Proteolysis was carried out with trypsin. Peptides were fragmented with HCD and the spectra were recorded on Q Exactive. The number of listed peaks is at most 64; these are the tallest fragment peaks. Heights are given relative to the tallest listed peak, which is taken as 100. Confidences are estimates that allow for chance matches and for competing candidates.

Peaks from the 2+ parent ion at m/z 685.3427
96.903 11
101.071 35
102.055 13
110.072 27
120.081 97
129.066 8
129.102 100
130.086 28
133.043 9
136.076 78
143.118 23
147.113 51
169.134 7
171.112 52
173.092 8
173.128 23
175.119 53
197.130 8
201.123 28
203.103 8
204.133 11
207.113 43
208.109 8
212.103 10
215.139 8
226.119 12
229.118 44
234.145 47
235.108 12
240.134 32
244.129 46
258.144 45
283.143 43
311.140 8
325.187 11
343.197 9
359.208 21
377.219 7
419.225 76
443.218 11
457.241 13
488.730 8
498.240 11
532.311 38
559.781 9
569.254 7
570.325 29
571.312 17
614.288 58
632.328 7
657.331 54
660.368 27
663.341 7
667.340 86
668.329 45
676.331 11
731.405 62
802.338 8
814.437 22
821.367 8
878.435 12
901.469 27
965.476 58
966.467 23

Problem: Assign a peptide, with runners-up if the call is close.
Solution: LGSFSM[Oxidation]AQLGQSK (prob. 0.99)

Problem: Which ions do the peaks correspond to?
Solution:
y(1)	147.113
y(2)	234.145
y(4)	419.225
y(5)	532.311
y(6)	660.368
y(7)	731.405
y(8)	878.435
y(9)	965.476
b(2)	171.112
b(3)	258.144
y(1)-H2O	129.102
y(1)-NH3	130.086
y(8)-CH4SO	814.437
y(9)-CH4SO	901.469
b(3)-H2O	240.134
a(2)	143.118
prec-H2O²⁺	676.331
imm Q	101.071
imm F	120.081

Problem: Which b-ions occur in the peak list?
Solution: b2 and b3.